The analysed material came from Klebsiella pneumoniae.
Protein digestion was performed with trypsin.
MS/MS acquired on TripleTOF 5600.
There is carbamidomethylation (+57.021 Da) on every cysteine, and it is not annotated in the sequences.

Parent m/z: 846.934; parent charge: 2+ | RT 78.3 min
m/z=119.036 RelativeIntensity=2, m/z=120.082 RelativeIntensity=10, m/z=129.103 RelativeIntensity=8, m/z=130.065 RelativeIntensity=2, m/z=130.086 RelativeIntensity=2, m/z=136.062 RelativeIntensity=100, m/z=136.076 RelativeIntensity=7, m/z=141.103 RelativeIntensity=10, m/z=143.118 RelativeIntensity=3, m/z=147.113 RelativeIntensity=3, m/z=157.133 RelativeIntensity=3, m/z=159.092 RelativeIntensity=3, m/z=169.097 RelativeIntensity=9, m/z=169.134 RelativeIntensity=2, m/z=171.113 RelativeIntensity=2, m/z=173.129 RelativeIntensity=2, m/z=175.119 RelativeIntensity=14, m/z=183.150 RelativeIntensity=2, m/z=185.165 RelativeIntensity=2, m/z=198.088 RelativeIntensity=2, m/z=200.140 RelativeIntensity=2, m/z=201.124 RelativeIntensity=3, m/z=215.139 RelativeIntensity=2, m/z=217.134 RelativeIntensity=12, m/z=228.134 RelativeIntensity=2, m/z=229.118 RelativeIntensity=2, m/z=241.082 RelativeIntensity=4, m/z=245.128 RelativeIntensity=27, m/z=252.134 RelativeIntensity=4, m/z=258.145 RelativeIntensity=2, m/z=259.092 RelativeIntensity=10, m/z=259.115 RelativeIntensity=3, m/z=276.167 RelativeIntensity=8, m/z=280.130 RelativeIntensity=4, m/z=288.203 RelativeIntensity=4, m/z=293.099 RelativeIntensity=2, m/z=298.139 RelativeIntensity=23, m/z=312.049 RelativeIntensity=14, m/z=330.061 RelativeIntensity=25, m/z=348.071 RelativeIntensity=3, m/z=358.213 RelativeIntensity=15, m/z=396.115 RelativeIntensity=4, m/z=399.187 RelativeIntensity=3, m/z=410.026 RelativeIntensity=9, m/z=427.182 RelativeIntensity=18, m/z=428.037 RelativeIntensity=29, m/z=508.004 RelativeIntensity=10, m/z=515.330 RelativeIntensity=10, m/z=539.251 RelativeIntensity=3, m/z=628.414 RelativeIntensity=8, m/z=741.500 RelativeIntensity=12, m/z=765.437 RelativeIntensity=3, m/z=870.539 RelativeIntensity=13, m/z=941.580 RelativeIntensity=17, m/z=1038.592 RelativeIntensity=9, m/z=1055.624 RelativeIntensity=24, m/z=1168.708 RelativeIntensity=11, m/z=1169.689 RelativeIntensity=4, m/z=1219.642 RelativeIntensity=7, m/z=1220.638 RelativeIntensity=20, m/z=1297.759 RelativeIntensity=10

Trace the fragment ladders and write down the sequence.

The precursor ion (m/z 846.934, charge 2+) has a neutral mass of 1691.853 Da.

y series | from C-terminus | start H2O + H+ (19.018):
y1 175.119: +156.101 = R
y2 288.203: +113.084 = L/I
y4 515.330: +227.127 = perhaps A + R, or L/I + N, or Q + V (order unknown)
y5 628.414: +113.084 = L/I
y6 741.500: +113.086 = L/I
y7 870.539: +129.039 = E
y8 941.580: +71.041 = A
y9 1055.624: +114.044 = N
y10 1168.708: +113.084 = L/I
y11 1297.759: +129.051 = E
From the last y ion up to MH+: 395.10 = residues not identified by this step

From these steps alone: (395.10 Da)ELNAELL(227.127 Da)LR. Each L may be isoleucine.

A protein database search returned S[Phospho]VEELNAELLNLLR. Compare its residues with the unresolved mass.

395.10 Da is S[Phospho]VE, whose residues add up to 395.109.
227.127 Da is NL, whose residues add up to 227.127.
Calculated mass 1691.850 Da; observed 1691.853 Da.

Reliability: 0.99
Fragment matches: {"175.119": "y_1", "288.203": "y_2", "515.330": "y_4", "628.414": "y_5", "741.500": "y_6", "870.539": "y_7", "941.580": "y_8", "1055.624": "y_9", "1168.708": "y_10", "1297.759": "y_11", "396.115": "b_3", "1038.592": "y_9-NH3", "169.097": "b_2-H3PO4", "298.139": "b_3-H3PO4", "427.182": "b_4-H3PO4"}